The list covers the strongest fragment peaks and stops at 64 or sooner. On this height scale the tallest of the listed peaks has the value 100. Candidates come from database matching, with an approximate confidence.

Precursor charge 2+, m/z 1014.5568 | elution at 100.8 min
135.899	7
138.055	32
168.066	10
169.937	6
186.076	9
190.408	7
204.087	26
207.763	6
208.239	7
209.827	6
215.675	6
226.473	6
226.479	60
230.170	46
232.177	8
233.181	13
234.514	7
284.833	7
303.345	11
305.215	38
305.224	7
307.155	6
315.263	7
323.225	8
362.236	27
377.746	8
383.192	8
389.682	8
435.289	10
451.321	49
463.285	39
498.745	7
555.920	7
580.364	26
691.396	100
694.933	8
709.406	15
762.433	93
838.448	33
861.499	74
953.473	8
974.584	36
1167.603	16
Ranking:
1. [TMTpro]-GTLDAVLTDEEEK[TMTpro] 99%
Calculated mass: 2027.0920 Da
Intensity explained: 61%
Bonds covered: 11 of 12
Protein match: eEF1A lysine and N-terminal methyltransferase (Mettl13, A0A8I5ZV13)
Fragment assignments:
135.899	7 <?>
138.055	32 <?>
168.066	10 <?>
169.937	6 <?>
186.076	9 <?>
190.408	7 <?>
204.087	26 <?>
207.763	6 <?>
208.239	7 <?>
209.827	6 <?>
215.675	6 <?>
226.473	6 <?>
226.479	60 <?>
230.170	46 <?>
232.177	8 <?>
233.181	13 <?>
234.514	7 <?>
284.833	7 <?>
303.345	11 <?>
305.215	38 <cleaved tag>
305.224	7 <?>
307.155	6 <?>
315.263	7 <?>
323.225	8 <?>
362.236	27 <b1>
377.746	8 <?>
383.192	8 <?>
389.682	8 <?>
435.289	10 <a2>
451.321	49 <y1>
463.285	39 <b2>
498.745	7 <?>
555.920	7 <?>
580.364	26 <y2>
691.396	100 <b4>
694.933	8 <?>
709.406	15 <y3>
762.433	93 <b5>
838.448	33 <y4>
861.499	74 <b6>
953.473	8 <y5>
974.584	36 <b7>
1167.603	16 <y7>

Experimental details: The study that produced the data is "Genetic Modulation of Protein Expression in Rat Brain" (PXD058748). The sample was prepared from Rattus norvegicus. Protease: trypsin. Instrument = Orbitrap Fusion; fragmentation = HCD.